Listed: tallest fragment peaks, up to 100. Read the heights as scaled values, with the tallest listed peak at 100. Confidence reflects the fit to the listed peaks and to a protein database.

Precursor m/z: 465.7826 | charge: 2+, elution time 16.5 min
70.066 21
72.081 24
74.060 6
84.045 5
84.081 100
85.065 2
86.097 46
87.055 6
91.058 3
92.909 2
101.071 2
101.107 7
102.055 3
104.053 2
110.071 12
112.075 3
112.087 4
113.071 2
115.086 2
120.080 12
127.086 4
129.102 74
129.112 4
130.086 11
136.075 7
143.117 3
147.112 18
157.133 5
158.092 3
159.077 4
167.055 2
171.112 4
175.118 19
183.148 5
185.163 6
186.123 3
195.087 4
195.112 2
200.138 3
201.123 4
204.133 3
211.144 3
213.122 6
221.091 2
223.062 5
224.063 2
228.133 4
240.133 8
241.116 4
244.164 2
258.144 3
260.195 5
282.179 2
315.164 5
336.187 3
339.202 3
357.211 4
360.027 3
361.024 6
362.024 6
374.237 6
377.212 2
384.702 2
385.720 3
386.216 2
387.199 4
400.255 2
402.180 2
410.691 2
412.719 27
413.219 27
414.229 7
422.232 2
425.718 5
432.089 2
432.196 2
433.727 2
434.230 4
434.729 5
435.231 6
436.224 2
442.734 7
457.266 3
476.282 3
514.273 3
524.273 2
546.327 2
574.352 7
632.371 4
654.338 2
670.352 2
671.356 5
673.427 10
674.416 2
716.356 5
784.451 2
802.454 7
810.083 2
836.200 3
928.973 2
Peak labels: y1 at 147.112 | y2 at 260.195 | y3 at 374.237 | y4^2 at 244.164 | y5 at 574.352 | y6 at 673.427 | y7 at 802.454 | b2 at 258.144 | b3 at 357.211 | b6^2 at 336.187 | b7 at 784.451 | y1-H2O at 129.102 | y1-NH3 at 130.086 | b2-H2O at 240.133 | b2-NH3 at 241.116 | b3-H2O at 339.202 | b6-NH3 at 654.338 | a1 at 101.107 | p-NH3^2 at 457.266 | int(SLN) at 315.164 | int(VSLN) at 414.229 | immonium V at 72.081 | immonium E-H2O at 84.045 | immonium K-NH3 at 84.081 | immonium L/I at 86.097 | immonium N at 87.055 | immonium E at 102.055
Candidate: KEVSLNIK
Confidence: very strong
Next best: nothing close
Monoisotopic mass: 929.5546 Da
Mass error: -4.2 ppm
Matched intensity: 52%
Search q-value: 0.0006
Observed mass: 929.551 Da
Order taken from the database: none

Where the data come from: The analysed material came from Nitrospira moscoviensis. Conditions of this sample: run type: fraction series; strain: M-1; genome: NZ_CP011801.1; material: cells; medium: NOB mineral salts medium with nitrite; setting: membrane bioreactor, steady state; extract: soluble protein fraction, high pH reversed-phase fractionated; fraction: high pH fraction 3. Protein digestion was performed with trypsin. Instrument for these spectra: Q Exactive.